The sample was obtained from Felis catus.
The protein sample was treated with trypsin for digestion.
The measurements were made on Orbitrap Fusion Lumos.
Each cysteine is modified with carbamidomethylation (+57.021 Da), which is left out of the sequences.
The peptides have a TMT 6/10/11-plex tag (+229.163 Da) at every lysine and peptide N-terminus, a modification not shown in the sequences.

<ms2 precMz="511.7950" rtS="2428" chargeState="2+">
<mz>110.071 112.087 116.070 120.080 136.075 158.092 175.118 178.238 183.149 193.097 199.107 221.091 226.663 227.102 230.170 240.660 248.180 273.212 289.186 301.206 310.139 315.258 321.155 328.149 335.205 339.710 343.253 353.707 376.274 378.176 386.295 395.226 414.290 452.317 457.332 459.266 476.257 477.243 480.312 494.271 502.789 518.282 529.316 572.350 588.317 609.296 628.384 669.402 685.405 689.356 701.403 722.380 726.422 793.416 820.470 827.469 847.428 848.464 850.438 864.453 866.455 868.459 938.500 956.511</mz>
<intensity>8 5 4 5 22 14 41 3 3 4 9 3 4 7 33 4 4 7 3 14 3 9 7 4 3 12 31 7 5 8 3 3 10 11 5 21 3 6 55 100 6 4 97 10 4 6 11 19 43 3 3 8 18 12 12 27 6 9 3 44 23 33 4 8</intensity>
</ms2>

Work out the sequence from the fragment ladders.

Precursor m/z = 511.7950, charge = 2+, neutral mass = 1021.575 Da.

For the y series, read from the C-terminus and start from water plus a proton (19.018):
y1 175.118: +156.100 = R
y ion 494.271: +319.153 = tentatively R + Y, order unknown
y ion 609.296: +115.025 = D
y ion 722.380: +113.084 = L/I
The gap from the last y ion to the whole peptide (MH+) is 300.20, which corresponds to A with the terminal +229.16

The b series goes from the N-terminus, and its starting value is a proton (1.007):
b1 301.206: +300.199 = A with the terminal +229.16
b2 414.290: +113.084 = L/I
b3 529.316: +115.026 = D
b4 628.384: +99.068 = V
b5 685.405: +57.021 = G
b6 848.464: +163.059 = Y
Last b -> MH+ - H2O (whole peptide): 156.11 = R

The peptide AIDVGYR is the match, with a theoretical mass of 1021.576 Da. Telling L from I takes more than these masses.

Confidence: 0.99
Labelled peaks: {"y1": 175.12, "y4": 494.27, "y5": 609.30, "y6": 722.38, "b1": 301.21, "b2": 414.29, "b3": 529.32, "b4": 628.38, "b5": 685.41, "b6": 848.46, "y1-NH3": 158.09, "y2-NH3": 321.16, "y3-NH3": 378.18, "y4-H2O": 476.26, "y4-NH3": 477.24, "a1": 273.21, "a2": 386.30, "a6": 820.47, "precursor-H2O++": 502.79, "int. GY-CO": 193.10, "int. GY": 221.09, "immonium R-NH3": 112.09, "immonium Y": 136.08, "whole tag": 230.17}